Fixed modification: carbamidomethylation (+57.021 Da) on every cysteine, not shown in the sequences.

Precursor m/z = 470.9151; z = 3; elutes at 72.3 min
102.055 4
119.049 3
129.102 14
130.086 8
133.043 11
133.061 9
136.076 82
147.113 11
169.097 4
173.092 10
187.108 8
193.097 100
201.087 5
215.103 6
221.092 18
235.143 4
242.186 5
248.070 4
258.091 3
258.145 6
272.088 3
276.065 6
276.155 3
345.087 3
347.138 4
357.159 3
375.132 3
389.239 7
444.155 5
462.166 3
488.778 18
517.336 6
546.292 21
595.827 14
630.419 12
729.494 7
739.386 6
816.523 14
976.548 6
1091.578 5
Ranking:
#1 GYVDCSVLKLEK (confidence 99%)
Calculated monoisotopic mass: 1409.7225 Da; Mass error: +0.7 ppm; Measured neutral mass: 1409.723 Da; Order not fixed by the main ion series: G1-Y2
Peak labels: y1 at 147.113, y2 at 276.155, y3 at 389.239, y4 at 517.336, y5 at 630.419, y6 at 729.494, y7 at 816.523, y8 at 976.548, y8 2+ at 488.778, y9 at 1091.578, y9 2+ at 546.292, y10 2+ at 595.827, b2 at 221.092, y1-H2O at 129.102, y1-NH3 at 130.086, y2-H2O at 258.145, a2 at 193.097, SV-H2O internal at 169.097, SV internal at 187.108, VD internal at 215.103, LK internal at 242.186, CS internal at 248.070, DC internal at 276.065, CSV internal at 347.138, VDC internal at 375.132, VDCS internal at 462.166, imm. E at 102.055, imm. C(cam) at 133.043, imm. Y at 136.076

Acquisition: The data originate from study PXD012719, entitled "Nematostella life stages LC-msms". Material from Nematostella vectensis was analysed. Digestion enzyme: trypsin. Acquired on Q Exactive with HCD.